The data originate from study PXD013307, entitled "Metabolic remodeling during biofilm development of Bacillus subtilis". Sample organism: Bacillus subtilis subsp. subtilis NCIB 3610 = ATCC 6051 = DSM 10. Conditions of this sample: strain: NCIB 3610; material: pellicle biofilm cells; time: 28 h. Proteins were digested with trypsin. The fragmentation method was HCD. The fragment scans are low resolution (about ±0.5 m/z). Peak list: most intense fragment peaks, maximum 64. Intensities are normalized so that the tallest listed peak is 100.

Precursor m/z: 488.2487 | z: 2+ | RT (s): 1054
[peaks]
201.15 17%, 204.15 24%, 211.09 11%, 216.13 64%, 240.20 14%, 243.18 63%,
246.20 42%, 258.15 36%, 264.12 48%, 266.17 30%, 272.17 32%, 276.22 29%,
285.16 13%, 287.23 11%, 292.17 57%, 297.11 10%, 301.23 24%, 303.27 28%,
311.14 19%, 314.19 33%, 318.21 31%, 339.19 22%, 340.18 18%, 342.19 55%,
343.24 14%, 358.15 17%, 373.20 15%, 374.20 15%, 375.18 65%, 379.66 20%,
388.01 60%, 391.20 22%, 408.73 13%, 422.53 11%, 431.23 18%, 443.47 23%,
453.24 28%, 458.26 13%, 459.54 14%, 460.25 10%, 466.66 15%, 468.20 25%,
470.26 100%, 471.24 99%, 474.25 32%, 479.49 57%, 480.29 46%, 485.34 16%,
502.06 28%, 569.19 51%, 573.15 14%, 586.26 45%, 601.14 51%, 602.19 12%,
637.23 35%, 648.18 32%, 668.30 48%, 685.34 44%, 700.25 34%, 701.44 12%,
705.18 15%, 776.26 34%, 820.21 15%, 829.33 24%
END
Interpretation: GGSHYVVEK (prob. 99%)
PTMs: none
Elemental formula: C43H66N12O14
Calculated mass: 974.4821 Da
Intensity explained: 22%
Cleavages seen: 6 of 8
Protein: Penicillin-binding protein 3 (pbpC, P42971)
Protein positions: 652-660
Organism: Bacillus subtilis
Observed mass: 974.483 Da
Interpreted peaks: [(276.22, "y2"), (339.19, "b4"), (358.15, "y3-17"), (375.18, "y3"), (431.23, "y7^2"), (474.25, "y4"), (479.49, "parent-18^2"), (502.06, "b5"), (601.14, "b6"), (602.19, "b6+i"), (637.23, "y5"), (700.25, "b7"), (701.44, "b7+i"), (829.33, "b8")]